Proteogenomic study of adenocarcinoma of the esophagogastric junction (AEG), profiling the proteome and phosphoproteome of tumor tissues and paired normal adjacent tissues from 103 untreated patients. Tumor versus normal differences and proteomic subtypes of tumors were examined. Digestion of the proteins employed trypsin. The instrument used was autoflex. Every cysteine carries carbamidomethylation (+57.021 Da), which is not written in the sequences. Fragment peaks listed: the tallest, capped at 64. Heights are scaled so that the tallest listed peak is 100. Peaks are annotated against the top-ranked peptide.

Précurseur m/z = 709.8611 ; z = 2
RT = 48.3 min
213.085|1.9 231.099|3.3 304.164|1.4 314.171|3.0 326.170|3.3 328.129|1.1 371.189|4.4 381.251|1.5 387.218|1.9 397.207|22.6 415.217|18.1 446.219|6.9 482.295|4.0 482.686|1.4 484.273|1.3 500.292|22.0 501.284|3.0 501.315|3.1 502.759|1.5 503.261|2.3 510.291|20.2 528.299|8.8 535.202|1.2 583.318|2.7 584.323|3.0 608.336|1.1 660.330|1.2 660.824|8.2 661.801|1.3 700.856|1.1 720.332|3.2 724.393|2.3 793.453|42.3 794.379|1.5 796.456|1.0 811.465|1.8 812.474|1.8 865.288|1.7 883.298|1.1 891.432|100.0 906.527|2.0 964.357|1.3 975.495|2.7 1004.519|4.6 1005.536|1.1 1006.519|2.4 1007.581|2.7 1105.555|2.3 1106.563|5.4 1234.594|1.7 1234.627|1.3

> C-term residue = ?
Arginine, R.

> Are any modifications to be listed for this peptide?
Yes. On the peptide: phosphorylation on T8.

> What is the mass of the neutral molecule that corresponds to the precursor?
1417.708 Da = 2 × (m/z − 1.00728).

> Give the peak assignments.
internal-ET-H2O 213.085; internal-ET 231.099; y2 304.164; b3 314.171; internal-PVE 326.170; b4-H2O 397.207; b4 415.217; y7²⁺ 446.219; y4 500.292; y8²⁺ 502.759; b5-H2O 510.291; b5 528.299; y5-H3PO4 583.318; p-H2O²⁺ 700.856; y7-H3PO4 793.453; y6 794.379; y7 891.432; y8-H3PO4 906.527; y8 1004.519; y9-H3PO4 1007.581; y9 1105.555; y10 1234.594

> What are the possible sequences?
ALETIPIT(ph)PVER - 0.99